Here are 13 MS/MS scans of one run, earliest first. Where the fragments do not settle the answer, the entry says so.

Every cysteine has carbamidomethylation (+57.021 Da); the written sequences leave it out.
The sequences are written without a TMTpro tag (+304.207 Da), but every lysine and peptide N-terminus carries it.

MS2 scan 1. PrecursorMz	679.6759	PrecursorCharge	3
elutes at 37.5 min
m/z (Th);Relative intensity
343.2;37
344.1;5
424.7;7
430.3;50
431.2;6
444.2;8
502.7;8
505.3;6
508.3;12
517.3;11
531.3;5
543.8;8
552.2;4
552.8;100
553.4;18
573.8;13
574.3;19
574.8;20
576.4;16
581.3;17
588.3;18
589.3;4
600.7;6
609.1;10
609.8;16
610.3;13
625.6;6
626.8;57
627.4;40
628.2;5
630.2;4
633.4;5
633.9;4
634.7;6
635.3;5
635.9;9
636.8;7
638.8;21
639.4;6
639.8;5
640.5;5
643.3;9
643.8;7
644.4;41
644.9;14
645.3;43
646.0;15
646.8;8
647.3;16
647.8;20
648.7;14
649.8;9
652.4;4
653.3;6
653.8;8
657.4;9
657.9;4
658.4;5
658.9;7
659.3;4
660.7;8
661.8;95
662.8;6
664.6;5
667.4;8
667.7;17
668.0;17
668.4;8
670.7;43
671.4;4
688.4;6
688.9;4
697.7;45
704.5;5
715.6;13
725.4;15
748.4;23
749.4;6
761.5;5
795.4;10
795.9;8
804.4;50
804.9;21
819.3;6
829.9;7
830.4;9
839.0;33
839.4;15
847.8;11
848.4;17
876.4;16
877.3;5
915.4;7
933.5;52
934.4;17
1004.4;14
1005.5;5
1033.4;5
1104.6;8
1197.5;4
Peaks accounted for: y3 +PAR at 343.2, y4 +S at 430.3, y5 +T at 531.3, y6 +G at 588.3, y7 +C at 748.4, y8 +A at 819.3, y9 +G at 876.4, y10 +G at 933.5, y11 +A at 1004.4, y14^2+ +SGQ at 638.8, y15^2+ +G at 667.7, b3 +TVA at 576.4, b5 +AG at 704.5, b6 +G at 761.5, b10 at 1104.6, b10^2+ at 552.8, b11^2+ +G at 581.3, b12^2+ +G at 609.8, b13^2+ +A at 645.3, b14^2+ +C at 725.4, b16^2+ +GT at 804.4, y10-18 at 915.4, b16-18^2+ at 795.4, b17-18^2+ at 839.0, b7 or b17^2+ at 848.4, y4 isotope at 431.2, y6 isotope at 589.3, y7 isotope at 749.4, y9 isotope at 877.3, y10 isotope at 934.4, y11 isotope at 1005.5
Candidate sequences:
#1 TVAAGGSGQAGGACGTSPAR (confident)
Precursor mass error: +1.4 ppm | Matched intensity: 42% | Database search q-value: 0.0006

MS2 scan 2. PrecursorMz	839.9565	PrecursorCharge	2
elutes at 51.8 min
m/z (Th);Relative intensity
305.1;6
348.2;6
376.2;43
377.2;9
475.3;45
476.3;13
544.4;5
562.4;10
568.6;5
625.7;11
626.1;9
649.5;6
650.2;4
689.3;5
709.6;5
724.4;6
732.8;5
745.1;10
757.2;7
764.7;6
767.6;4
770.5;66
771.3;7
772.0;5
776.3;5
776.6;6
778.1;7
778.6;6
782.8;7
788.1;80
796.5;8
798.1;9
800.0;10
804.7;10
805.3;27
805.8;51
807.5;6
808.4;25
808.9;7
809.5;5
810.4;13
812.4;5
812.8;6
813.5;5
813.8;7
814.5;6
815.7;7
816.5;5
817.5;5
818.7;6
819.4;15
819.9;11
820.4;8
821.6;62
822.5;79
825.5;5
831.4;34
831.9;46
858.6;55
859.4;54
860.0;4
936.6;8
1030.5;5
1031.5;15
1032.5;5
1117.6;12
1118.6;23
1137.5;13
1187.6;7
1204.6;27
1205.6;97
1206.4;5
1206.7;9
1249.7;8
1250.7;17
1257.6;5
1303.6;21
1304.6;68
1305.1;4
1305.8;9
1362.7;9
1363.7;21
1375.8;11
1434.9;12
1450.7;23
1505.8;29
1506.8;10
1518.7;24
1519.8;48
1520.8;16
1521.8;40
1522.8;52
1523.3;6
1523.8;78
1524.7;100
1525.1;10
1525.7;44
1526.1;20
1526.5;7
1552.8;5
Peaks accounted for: y8 at 858.6, y10 +GD at 1030.5, y11 +S at 1117.6, y12 +S at 1204.6, y13 +V at 1303.6, b1 +A at 376.2, b2 +V at 475.3, b3 +S at 562.4, b4 +S at 649.5, b6 +GD at 821.6, b10 at 1249.7, b11 +I at 1362.7, y12-17 at 1187.6, b3-18 at 544.4, b9-18 at 1118.6, a1 at 348.2, parent-18^2+ at 831.4, parent-17^2+ at 831.9, b1 isotope at 377.2, b2 isotope at 476.3
Candidate sequences:
#1 AVSSGDNSNIIAAR (likely)

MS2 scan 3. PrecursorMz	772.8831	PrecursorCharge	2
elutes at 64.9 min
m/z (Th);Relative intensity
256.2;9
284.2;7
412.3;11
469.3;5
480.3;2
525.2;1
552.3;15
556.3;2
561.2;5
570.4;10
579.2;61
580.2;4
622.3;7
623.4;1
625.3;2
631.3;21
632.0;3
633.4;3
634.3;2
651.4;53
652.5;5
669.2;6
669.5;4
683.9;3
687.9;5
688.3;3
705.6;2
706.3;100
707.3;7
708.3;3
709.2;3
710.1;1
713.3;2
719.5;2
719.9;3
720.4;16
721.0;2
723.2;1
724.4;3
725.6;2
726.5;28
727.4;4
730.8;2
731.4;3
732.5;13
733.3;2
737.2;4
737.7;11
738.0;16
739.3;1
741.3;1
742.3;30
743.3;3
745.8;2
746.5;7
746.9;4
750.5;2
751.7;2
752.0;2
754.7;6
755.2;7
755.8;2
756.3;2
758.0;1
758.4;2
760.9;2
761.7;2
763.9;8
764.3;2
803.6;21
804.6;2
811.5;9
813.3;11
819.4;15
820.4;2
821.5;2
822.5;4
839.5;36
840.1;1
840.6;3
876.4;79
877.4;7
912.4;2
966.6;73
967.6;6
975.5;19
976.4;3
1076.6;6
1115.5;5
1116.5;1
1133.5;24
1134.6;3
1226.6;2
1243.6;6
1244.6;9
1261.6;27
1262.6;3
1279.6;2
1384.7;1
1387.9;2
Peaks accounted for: y5 at 579.2, y6 +Y at 742.3, y7 +A at 813.3, y8 +V at 912.4, b4 at 633.4, b5 +V at 732.5, b6 +A at 803.6, b7 +Y at 966.6, y5-18 at 561.2, y6-18 at 724.4, b10-18 at 1261.6, parent-18^2+ at 763.9, y5 isotope at 580.2, y6-18 isotope at 725.6, y6 isotope at 743.3, b6 isotope at 804.6, b7 isotope at 967.6, b10-18 isotope at 1262.6
Candidate sequences:
#1 SGALVAYPTDSC (likely)

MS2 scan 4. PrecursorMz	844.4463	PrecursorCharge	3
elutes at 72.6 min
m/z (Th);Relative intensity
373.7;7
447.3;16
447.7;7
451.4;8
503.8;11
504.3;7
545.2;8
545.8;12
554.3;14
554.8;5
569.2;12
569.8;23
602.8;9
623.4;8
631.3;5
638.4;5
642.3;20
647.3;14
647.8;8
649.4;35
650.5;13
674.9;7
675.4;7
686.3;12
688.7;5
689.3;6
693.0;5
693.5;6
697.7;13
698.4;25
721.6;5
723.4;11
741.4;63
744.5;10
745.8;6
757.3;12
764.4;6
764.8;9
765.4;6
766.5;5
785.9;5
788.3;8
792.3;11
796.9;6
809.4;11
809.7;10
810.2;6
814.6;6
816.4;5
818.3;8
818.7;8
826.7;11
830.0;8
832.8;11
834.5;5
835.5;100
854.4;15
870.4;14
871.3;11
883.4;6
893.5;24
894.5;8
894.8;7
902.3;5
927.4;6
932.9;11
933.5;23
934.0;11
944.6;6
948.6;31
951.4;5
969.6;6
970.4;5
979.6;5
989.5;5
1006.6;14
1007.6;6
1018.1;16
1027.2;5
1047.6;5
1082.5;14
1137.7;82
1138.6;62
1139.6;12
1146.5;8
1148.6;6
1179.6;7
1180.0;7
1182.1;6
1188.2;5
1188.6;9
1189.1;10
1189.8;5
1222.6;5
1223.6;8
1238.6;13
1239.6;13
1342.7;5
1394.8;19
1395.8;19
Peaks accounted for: y6 at 686.3, y7 +A at 757.3, y8 +L at 870.4, y9 +V at 969.6, y11 +PA at 1137.7, y11^2+ at 569.8, y12 +T at 1238.6, b4 at 693.5, b5 +A at 764.4, b6 +E at 893.5, b7 +L at 1006.6, b9 +TD at 1222.6, b11 +AT at 1394.8, b11^2+ at 697.7, b6 isotope at 894.5, b7 isotope at 1007.6, y11 isotope at 1138.6, b11 isotope at 1395.8
Candidate sequences:
#1 SVTTAELTDATPAVLASHATDR (confident)
Precursor mass error: -1.1 ppm | Matched intensity: 27% | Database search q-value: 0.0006

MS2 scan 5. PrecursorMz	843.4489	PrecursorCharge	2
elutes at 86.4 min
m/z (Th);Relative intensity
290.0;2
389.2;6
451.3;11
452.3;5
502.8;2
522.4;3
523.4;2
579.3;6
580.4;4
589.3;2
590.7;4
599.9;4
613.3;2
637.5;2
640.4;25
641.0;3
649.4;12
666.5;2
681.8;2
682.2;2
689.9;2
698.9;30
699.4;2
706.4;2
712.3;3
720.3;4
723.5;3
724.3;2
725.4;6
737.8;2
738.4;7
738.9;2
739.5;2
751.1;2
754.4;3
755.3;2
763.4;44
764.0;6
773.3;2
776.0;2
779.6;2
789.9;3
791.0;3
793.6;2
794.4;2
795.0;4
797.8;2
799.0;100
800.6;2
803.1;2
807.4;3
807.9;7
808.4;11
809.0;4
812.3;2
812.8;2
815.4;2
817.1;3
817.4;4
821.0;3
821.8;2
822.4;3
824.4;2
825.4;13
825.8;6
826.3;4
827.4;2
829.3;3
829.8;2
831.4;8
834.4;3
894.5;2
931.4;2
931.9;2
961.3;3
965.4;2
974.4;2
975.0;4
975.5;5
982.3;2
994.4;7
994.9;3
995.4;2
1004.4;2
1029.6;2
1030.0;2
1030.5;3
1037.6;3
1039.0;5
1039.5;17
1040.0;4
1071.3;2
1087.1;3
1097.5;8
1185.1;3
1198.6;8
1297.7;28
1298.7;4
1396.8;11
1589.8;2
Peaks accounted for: y4 at 389.2, y6 +TV at 589.3, y8 +DL at 817.4, b1 +F at 452.3, b4 +SSV at 725.4, b8 at 1097.5, b9 +T at 1198.6, b10 +V at 1297.7, b11 +V at 1396.8, b5-18 at 794.4, b10 isotope at 1298.7
Candidate sequences:
#1 FSSVSGDLTVVEAA (confident)
Precursor mass error: -0.7 ppm | Matched intensity: 14% | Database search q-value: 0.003

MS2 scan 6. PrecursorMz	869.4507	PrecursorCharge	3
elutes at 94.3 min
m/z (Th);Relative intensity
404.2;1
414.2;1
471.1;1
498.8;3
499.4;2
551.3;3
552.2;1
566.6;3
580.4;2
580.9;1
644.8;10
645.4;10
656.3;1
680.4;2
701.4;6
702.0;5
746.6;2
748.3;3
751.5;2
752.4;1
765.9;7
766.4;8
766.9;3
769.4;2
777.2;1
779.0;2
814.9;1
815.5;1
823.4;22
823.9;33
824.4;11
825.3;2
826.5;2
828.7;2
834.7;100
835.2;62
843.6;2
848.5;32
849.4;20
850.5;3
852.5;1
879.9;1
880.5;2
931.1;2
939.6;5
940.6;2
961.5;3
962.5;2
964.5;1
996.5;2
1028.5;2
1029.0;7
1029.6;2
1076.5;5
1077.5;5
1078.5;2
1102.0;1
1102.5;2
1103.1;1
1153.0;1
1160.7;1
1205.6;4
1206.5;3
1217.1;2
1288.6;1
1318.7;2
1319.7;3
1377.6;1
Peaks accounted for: y4 at 551.3, y5 +E at 680.4, y7 +PA at 848.5, y8 +L at 961.5, y9 +D at 1076.5, y10 +E at 1205.6, y11 +L at 1318.7, y14^2+ +GYE at 834.7, b6 at 939.6, b7^2+ +G at 498.8, b8^2+ +Y at 580.4, b9^2+ +E at 644.8, b10^2+ +L at 701.4, b11^2+ +E at 766.4, b12^2+ +D at 823.9, b16^2+ at 1029.0, y4 isotope at 552.2, y7 isotope at 849.4, b6 isotope at 940.6, y8 isotope at 962.5, y10 isotope at 1206.5
Candidate sequences:
#1 HVDLGIGYELEDLPAEFTQR (confident)
Precursor mass error: -1.8 ppm | Matched intensity: 57% | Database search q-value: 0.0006

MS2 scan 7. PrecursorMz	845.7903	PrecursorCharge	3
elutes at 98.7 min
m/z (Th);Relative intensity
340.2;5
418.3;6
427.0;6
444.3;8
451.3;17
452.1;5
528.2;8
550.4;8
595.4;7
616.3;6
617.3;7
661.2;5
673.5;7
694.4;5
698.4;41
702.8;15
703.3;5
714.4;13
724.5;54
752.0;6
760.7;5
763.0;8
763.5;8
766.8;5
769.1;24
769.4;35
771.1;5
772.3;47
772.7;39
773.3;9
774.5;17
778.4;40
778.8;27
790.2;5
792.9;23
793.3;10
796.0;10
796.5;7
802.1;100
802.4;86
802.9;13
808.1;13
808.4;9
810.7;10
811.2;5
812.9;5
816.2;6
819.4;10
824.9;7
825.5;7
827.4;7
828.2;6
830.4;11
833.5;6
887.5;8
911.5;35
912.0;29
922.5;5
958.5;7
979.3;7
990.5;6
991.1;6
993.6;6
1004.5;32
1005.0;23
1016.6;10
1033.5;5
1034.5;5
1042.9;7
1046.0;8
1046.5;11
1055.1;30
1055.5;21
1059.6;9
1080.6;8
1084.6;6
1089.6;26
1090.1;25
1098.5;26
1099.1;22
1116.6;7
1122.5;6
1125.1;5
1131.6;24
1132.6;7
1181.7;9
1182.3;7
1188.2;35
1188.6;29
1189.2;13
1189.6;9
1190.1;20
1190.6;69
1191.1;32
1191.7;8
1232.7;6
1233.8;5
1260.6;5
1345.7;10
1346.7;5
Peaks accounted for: y3 +HAL at 340.2, y5 +TS at 528.2, y6 +W at 714.4, y9^2+ +EKE at 702.8, y10^2+ +D at 760.7, y11^2+ +E at 824.9, y15^2+ at 1059.6, b1 +I at 418.3, b3 +NE at 661.2, b4 +L at 774.5, b5 +I at 887.5, b6 +E at 1016.6, b7 +D at 1131.6, b8 +E at 1260.6, b10^2+ +KE at 911.5, b11^2+ +W at 1004.5, b12^2+ +T at 1055.1, b13^2+ +S at 1098.5, b14^3+ +H at 778.4, b15^3+ +A at 802.1, b13-18^2+ at 1089.6, b7 isotope at 1132.6
Candidate sequences:
#1 INELIEDEKEWTSHAL (confident)
Precursor mass error: -0.9 ppm | Matched intensity: 28% | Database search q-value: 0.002

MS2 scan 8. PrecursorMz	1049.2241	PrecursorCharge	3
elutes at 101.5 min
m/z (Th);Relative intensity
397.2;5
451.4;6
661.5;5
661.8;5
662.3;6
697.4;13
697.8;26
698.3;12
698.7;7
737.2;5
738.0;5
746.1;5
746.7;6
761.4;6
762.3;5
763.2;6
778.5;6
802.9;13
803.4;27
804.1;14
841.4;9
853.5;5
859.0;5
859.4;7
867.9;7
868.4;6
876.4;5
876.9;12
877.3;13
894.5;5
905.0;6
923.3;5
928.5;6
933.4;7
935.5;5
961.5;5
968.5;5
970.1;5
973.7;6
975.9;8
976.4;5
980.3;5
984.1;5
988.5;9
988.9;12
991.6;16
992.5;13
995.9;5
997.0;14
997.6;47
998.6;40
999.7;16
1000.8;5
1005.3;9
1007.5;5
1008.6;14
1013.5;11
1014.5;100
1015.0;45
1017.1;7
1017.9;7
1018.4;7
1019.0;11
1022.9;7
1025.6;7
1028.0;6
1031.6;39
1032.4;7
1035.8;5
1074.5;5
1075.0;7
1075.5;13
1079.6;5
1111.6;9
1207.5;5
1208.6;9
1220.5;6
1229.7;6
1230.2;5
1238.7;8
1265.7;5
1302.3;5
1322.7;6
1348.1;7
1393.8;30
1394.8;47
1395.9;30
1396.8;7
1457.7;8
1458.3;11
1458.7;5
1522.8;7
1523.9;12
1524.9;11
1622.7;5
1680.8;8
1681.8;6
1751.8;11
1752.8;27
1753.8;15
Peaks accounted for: y10 at 997.6, y13 +PWL at 1393.8, y13^2+ at 697.4, y14 +E at 1522.8, b4 at 662.3, b7 +DTL at 991.6, b9 +SE at 1207.5, b14 at 1622.7, b15 +E at 1751.8, b15^2+ at 876.9, b26^2+ at 1457.7, b14-18^2+ at 802.9
Candidate sequences:
#1 TGAQDTLSEGGSTLEPWLPGSLVAQLGR picked at isotope +1 (possible)
#2 TGAQ[Deamidated]DTLSEGGSTLEPWLPGSLVAQLGR (unlikely)
Either deamidation, or the instrument picked a heavier isotope.

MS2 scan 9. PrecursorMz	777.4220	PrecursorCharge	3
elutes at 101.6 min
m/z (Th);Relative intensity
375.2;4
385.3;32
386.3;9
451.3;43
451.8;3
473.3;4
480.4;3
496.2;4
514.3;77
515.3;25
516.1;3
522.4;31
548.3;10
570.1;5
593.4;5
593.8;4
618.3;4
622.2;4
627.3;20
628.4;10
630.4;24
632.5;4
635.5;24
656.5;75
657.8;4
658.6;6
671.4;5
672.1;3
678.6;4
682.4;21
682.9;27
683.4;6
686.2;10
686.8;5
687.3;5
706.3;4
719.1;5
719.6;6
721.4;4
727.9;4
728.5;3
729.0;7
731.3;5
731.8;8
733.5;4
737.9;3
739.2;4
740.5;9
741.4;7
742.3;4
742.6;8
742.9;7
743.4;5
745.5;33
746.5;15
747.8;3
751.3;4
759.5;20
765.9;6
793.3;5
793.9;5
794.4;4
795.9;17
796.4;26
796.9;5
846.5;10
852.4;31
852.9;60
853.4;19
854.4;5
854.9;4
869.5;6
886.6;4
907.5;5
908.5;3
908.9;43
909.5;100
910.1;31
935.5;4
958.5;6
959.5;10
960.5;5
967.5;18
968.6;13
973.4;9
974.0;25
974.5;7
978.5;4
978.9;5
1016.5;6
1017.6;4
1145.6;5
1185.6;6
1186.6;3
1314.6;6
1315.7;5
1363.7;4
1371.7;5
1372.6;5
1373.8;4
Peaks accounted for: y3 +PLR at 385.3, y4 +E at 514.3, y5 +I at 627.3, y6 +L at 740.5, y7 +E at 869.5, y8 +F at 1016.5, y9 +E at 1145.6, b4 at 632.5, b5 +L at 745.5, b9 at 1185.6, b10 +E at 1314.6, b12^2+ +FE at 796.4, b13^2+ +L at 852.9, b14^2+ +I at 908.9, b15^2+ +E at 974.0, y3 isotope at 386.3, y4 isotope at 515.3, y5 isotope at 628.4, b5 isotope at 746.5, y8 isotope at 1017.6, b9 isotope at 1186.6, b10 isotope at 1315.7
Candidate sequences:
#1 NVGGLPDDIEFELIEPLR (confident)
Precursor mass error: -2.1 ppm | Matched intensity: 35% | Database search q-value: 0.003

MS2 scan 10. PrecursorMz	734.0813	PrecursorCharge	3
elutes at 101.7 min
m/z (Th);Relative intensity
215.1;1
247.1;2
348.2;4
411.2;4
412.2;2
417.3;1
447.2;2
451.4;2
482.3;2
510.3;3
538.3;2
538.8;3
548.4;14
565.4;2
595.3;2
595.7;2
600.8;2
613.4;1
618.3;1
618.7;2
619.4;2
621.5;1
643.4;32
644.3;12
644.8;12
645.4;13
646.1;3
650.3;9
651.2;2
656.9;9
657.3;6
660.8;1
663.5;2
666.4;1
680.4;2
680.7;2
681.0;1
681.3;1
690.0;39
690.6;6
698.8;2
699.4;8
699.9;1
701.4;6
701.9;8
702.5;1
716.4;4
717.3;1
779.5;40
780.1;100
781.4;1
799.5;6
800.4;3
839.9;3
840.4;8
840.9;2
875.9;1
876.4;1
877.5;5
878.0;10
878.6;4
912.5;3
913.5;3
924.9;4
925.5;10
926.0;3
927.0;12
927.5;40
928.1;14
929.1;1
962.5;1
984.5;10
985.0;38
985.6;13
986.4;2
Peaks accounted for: y3 +DVD at 348.2, y6 +PVV at 643.4, y7 +R at 799.5, y8 +L at 912.5, b9^2+ at 644.8, b10^2+ +L at 701.4, b11^2+ +R at 779.5, b13^2+ +PV at 878.0, b14^2+ +V at 927.5, b15^2+ +D at 985.0, y6 isotope at 644.3, y7 isotope at 800.4
Candidate sequences:
#1 WLETAGINVLRPVVDVD (probable)
Precursor mass error: -0.2 ppm | Matched intensity: 36% | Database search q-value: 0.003

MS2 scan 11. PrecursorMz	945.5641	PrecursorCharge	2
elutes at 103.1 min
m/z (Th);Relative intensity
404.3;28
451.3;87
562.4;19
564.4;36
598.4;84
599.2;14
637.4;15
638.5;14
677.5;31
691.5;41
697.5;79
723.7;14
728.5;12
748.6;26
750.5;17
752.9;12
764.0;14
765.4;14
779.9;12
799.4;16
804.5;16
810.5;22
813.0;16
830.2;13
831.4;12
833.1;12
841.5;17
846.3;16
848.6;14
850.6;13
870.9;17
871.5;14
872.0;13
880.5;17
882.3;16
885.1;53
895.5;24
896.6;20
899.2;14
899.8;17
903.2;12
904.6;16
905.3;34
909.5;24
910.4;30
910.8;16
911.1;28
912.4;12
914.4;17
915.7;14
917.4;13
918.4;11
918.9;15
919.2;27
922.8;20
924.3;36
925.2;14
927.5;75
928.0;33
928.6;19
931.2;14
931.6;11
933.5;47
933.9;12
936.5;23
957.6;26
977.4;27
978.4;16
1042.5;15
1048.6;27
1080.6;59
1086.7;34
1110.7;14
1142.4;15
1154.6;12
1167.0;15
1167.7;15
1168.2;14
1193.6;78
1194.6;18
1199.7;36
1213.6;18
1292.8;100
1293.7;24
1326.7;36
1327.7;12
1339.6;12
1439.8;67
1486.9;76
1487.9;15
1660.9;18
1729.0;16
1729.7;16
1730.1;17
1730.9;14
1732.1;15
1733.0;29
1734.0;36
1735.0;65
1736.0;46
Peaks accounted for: y1 +K at 451.3, y2 +F at 598.4, y3 +V at 697.5, y4 +I at 810.5, y5 +F at 957.6, y6 +E at 1086.7, y7 +L at 1199.7, y10 +GTE at 1486.9, b1 +V at 404.3, b3 +GT at 562.4, b4 +E at 691.5, b5 +L at 804.5, b6 +E at 933.5, b7 +F at 1080.6, b8 +I at 1193.6, b9 +V at 1292.8, b10 +F at 1439.8, parent-18^2+ at 936.5, y2 isotope at 599.2, b8 isotope at 1194.6, b9 isotope at 1293.7, y10 isotope at 1487.9
Candidate sequences:
#1 VGTELEFIVFK (confident)
Precursor mass error: -1.2 ppm | Matched intensity: 39% | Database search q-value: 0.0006

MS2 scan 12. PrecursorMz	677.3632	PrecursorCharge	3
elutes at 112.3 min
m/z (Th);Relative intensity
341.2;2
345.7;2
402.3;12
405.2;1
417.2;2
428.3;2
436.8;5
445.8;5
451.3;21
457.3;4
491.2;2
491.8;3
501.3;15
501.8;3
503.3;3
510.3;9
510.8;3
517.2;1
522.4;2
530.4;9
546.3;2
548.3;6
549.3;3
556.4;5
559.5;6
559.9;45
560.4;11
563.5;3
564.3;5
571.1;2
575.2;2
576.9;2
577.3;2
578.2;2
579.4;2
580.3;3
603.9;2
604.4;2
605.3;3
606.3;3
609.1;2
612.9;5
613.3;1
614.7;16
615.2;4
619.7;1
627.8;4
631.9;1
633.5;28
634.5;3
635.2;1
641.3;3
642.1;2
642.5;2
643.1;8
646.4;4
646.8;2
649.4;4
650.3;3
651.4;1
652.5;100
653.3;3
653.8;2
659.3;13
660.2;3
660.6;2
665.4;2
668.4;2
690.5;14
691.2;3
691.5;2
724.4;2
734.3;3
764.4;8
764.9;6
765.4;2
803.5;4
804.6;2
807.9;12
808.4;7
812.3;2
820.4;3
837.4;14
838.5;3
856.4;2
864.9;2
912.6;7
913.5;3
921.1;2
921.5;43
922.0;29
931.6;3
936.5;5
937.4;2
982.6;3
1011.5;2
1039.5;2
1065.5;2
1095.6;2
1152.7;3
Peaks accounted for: y5 at 503.3, b3 +ATA at 548.3, b5 +AA at 690.5, b6 +I at 803.5, b6^2+ at 402.3, b8^2+ +SE at 510.3, b9^2+ +V at 559.9, b10^2+ +F at 633.5, b12^2+ +DF at 764.4, b13^2+ +S at 807.9, b15^2+ +NL at 921.5, b3-18 at 530.4, b8-18^2+ at 501.3, b3 isotope at 549.3, b6 isotope at 804.6
Candidate sequences:
#1 ATAAAISEVFDFSNLIG (probable)
Precursor mass error: -0.7 ppm | Matched intensity: 33% | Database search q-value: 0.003

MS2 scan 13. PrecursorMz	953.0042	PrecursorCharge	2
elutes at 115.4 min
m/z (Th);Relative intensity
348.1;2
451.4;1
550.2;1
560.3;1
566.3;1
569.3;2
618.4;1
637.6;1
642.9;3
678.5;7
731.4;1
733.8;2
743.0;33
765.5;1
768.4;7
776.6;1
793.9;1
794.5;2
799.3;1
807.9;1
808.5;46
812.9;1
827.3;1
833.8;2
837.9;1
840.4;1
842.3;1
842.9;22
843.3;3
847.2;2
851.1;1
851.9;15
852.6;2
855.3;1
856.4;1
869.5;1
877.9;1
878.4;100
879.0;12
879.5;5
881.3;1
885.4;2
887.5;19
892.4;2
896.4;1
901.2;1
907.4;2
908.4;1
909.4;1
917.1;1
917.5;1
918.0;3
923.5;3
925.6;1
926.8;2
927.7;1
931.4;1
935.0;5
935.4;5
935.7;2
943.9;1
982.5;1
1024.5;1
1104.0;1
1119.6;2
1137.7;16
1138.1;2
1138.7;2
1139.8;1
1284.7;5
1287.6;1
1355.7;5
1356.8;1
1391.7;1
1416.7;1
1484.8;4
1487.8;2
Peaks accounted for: y7 at 768.4, y14 at 1487.8, b6 at 923.5, b8 +TI at 1137.7, b9 +F at 1284.7, b10 +A at 1355.7, b11 +E at 1484.8, b10 isotope at 1356.8
Candidate sequences:
#1 LAEFGTTIFAEMSAL (probable)
Precursor mass error: +0.7 ppm | Matched intensity: 11% | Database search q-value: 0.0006

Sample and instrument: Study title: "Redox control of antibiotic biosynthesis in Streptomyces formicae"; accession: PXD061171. The material is from Streptomyces formicae. Sample conditions: material: whole-cell biomass; medium: SFM agar; time: 5 days growth. Proteolytic enzyme: trypsin. The spectra come from Orbitrap Eclipse, and fragmentation was by CID. Low-resolution MS/MS; allow 0.5 m/z on fragment masses.